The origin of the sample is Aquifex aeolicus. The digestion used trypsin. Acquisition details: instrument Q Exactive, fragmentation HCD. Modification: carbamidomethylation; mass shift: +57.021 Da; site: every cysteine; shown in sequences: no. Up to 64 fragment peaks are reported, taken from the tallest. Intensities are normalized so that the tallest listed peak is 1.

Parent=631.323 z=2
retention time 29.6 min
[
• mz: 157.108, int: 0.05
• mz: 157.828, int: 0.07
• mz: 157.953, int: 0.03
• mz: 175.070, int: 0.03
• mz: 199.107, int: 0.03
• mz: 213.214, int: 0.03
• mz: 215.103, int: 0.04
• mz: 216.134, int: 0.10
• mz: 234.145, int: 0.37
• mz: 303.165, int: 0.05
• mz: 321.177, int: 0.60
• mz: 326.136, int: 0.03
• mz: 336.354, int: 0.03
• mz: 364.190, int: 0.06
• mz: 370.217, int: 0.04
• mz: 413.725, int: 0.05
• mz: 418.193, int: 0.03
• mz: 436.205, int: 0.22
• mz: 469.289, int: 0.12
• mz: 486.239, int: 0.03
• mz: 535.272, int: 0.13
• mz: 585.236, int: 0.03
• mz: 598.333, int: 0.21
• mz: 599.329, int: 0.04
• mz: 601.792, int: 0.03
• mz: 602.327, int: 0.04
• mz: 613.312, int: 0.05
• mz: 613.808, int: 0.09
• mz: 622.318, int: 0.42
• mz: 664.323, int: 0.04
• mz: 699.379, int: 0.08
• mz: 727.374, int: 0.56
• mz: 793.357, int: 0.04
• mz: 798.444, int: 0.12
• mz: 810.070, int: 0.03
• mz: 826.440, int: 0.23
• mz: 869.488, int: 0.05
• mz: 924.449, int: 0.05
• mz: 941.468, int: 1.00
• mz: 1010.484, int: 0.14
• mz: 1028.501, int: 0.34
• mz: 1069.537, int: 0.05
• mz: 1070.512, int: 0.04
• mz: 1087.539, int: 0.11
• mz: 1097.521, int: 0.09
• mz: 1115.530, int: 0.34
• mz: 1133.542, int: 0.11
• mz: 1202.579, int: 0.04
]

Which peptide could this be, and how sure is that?
RGGVVEEVDSSK
Confidence: secure, 99%

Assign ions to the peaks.
mz,ion
175.070,int(SS)
215.103,int(VD)
216.134,y2-H2O
234.145,y2
303.165,y3-H2O
321.177,y3
364.190,b7²⁺
370.217,b4
413.725,b8²⁺
418.193,y4-H2O
436.205,y4
469.289,b5
535.272,y5
598.333,b6
622.318,parent-H2O²⁺
699.379,a7
727.374,b7
793.357,y7
798.444,a8
826.440,b8
924.449,b9-NH3
941.468,b9
1010.484,b10-H2O
1028.501,b10
1087.539,a11
1097.521,b11-H2O
1115.530,b11